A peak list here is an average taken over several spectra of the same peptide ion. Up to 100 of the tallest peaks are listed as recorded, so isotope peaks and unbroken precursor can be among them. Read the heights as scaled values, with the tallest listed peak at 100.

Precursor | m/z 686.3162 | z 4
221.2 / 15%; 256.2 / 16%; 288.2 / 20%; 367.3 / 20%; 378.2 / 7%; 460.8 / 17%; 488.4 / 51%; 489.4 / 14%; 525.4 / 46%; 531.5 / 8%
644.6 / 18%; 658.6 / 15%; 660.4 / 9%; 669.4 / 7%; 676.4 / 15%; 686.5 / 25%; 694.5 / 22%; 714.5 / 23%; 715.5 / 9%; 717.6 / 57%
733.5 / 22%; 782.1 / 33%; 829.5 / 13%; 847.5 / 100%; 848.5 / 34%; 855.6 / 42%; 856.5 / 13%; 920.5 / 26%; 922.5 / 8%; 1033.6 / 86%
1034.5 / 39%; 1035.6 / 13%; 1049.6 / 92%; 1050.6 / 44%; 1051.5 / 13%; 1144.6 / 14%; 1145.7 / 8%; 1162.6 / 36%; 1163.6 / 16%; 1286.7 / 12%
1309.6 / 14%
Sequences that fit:
* SHRPESPEEPWTFEWDEDSLLR [99%]
PTMs: none; Formula: C122H172N32O41; Theoretical neutral mass: 2741.2358 Da; Share of listed intensity explained: 75%; Bonds covered: 9 of 21; Order taken from the database: S1-S6, P7-E8, P10-T12, D16-D18, S19-L20, L21-R22
Marked peaks: {"288.2": "y2", "488.4": "y4", "847.5": "y7", "1033.6": "y8", "1162.6": "y9", "1309.6": "y10", "694.5": "b6", "920.5": "b8", "460.8": "b8^2", "1049.6": "b9", "525.4": "b9^2", "717.6": "b12^2", "855.6": "b14^2", "829.5": "y7-H2O", "1144.6": "y9-H2O", "676.4": "b6-H2O", "714.5": "y6-H2O or b17^3", "489.4": "y4+i", "848.5": "y7+i", "1034.5": "y8+i", "1050.6": "b9+i", "1163.6": "y9+i"}

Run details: Source organism: Zea mays. Fragmentation technique: HCD. Fragments were measured at unit resolution, so match them within 0.5 m/z.